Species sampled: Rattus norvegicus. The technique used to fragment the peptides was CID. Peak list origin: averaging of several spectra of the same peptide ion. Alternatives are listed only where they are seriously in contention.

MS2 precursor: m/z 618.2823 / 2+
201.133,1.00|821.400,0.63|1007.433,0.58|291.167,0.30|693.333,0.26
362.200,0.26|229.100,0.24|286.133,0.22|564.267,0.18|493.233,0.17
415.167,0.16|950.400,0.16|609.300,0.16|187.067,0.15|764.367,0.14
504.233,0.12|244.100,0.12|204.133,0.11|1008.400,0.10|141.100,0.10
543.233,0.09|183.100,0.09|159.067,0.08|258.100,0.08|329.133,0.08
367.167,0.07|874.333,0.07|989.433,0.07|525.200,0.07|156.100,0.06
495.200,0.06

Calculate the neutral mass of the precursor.
1234.550 Da, which is the difference m/z − 1.00728 multiplied by 2.

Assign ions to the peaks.
204.13 -> y2+ | 291.17 -> y3+ | 362.20 -> y4+ | 493.23 -> y5+ | 564.27 -> y6+ | 693.33 -> y7+ | 764.37 -> y8+ | 821.40 -> y9+ | 950.40 -> y10+ | 1007.43 -> y11+ | 504.23 -> y11++ | 286.13 -> b3+ | 415.17 -> b4+ | 543.23 -> b6+ | 874.33 -> b9+ | 989.43 -> y11-H2O+ | 495.20 -> y11-H2O++ | 609.30 -> prec-H2O++ | 187.07 -> int(GE) | 258.10 -> int(EGA)

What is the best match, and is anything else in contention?
* DLGEGAEAMASGK | high, 99%

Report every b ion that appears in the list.
b3, b4, b6 and b9.

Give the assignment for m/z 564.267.
The peak at m/z 564.267 is y6+: the last 6 residues (AMASGK), charge 1+.

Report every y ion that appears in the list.
y2, y3, y4, y5, y6, y7, y8, y9, y10 and y11.